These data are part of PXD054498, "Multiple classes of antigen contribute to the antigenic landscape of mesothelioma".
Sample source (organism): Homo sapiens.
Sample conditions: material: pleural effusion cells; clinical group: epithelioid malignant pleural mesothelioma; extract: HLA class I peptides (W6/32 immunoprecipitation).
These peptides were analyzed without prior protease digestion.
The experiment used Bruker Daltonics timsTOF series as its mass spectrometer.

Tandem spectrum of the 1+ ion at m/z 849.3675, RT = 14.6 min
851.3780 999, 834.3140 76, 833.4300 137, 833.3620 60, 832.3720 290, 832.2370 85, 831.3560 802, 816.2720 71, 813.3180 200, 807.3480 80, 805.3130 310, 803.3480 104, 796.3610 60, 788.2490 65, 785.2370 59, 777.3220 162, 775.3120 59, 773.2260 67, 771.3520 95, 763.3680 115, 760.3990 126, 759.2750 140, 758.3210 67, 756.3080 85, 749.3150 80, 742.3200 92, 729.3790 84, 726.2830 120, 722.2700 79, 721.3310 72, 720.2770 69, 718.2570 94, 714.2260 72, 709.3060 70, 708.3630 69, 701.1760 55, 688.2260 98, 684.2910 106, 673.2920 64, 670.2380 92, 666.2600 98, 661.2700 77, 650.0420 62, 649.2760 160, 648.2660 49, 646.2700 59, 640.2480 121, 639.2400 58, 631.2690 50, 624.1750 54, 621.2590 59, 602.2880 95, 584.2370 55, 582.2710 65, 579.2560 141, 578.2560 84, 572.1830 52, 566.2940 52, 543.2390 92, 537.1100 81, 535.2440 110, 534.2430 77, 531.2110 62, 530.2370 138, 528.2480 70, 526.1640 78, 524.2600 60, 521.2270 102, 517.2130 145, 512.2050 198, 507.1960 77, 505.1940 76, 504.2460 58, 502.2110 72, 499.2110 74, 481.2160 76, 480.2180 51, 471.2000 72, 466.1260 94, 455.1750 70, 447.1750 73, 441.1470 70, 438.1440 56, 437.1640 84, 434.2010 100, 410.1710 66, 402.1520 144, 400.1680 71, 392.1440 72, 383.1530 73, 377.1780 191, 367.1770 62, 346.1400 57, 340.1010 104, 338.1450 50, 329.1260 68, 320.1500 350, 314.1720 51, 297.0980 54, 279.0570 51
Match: AEAGSGGPGF
How sure: high, 99%
Alternatives: n/a
Explained intensity: 26%; Bonds covered: 7 of 9; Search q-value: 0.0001; From protein: DnaJ homolog subfamily B member 2 (DNAJB2, P25686); Position in protein: 83-92; Observed mass: 848.360 Da
Peak labels:
* 320.1500 = y3+
* 377.1780 = y4+
* 434.2010 = y5+
* 521.2270 = y6+
* 578.2560 = y7+
* 649.2760 = y8+
* 530.2370 = b7+
* 684.2910 = b9+
* 631.2690 = y8-H2O+
* 455.1750 = b6-H2O+
* 512.2050 = b7-H2O+
* 666.2600 = b9-H2O+
* 831.3560 = prec-H2O+
* 832.3720 = prec-NH3+
* 833.3620 = prec-NH3+ isotope